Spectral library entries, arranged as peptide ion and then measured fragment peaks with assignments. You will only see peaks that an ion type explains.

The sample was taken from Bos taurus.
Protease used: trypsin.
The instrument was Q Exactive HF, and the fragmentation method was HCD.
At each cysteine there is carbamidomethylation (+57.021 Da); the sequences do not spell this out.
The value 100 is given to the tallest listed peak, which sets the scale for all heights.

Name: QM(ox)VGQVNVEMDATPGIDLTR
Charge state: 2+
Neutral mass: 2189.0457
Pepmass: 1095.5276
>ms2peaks
175.119 / 17.6 <y(1)>
259.074 / 21.8 <b(2)-NH3>
276.101 / 30.6 <b(2)>
285.156 / 21.2 <VGQ internal>
358.143 / 17.7 <b(3)-NH3>
375.168 / 9.1 <b(3)>
389.250 / 24.6 <y(3)>
415.166 / 21.7 <b(4)-NH3>
432.190 / 18.5 <b(4)>
504.276 / 14.2 <y(4)>
542.237 / 9.1 <b(5)-H2O>
543.222 / 26.3 <b(5)-NH3>
560.246 / 9.4 <b(5)>
642.290 / 25.3 <b(6)-NH3>
754.399 / 8.9 <y(7)-NH3>
771.432 / 100.0 <y(7)>
855.404 / 19.8 <b(8)-NH3>
872.476 / 21.9 <y(8)>
943.519 / 43.2 <y(9)>
1058.551 / 23.3 <y(10)>
1086.530 / 23.6 <precursor-H2O²⁺>
1189.586 / 34.1 <y(11)>
1318.625 / 57.6 <y(12)>
1417.694 / 27.1 <y(13)>
1531.744 / 65.9 <y(14)>
1630.809 / 32.6 <y(15)>
1815.903 / 24.0 <y(17)>
1914.933 / 11.1 <y(18)>
Estimated probability: 0.99